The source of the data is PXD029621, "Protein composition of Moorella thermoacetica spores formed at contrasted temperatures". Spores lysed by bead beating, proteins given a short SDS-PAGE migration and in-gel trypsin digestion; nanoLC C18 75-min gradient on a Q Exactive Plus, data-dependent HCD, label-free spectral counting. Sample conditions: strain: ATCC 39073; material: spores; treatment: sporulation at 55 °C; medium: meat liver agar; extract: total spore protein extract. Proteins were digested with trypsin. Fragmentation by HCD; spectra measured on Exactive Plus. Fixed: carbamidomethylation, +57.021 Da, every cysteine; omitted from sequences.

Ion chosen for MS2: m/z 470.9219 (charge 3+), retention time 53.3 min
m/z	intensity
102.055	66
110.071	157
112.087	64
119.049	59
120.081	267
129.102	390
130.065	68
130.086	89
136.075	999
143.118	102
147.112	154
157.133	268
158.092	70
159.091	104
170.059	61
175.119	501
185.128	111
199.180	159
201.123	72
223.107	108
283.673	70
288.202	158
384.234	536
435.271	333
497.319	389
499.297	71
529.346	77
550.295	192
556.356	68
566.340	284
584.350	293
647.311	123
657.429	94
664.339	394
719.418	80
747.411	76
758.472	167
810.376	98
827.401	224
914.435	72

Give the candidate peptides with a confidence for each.
RLNISYNDFIR 99%

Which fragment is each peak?
112.087 [R-NH3 immonium]; 120.081 [F immonium]; 136.075 [Y immonium]; 158.092 [y(1)-NH3]; 175.119 [y(1)]; 201.123 [internal-IS]; 283.673 [b(5)-H2O^2+]; 288.202 [y(2)]; 384.234 [b(3)]; 435.271 [y(3)]; 497.319 [b(4)]; 550.295 [y(4)]; 556.356 [a(5)]; 566.340 [b(5)-H2O]; 584.350 [b(5)]; 647.311 [y(5)-NH3]; 664.339 [y(5)]; 719.418 [a(6)]; 747.411 [b(6)]; 810.376 [y(6)-NH3]; 827.401 [y(6)]; 914.435 [y(7)]

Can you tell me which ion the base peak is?
The peak at m/z 136.075 is the ion Y immonium, which here means the immonium ion of tyrosine.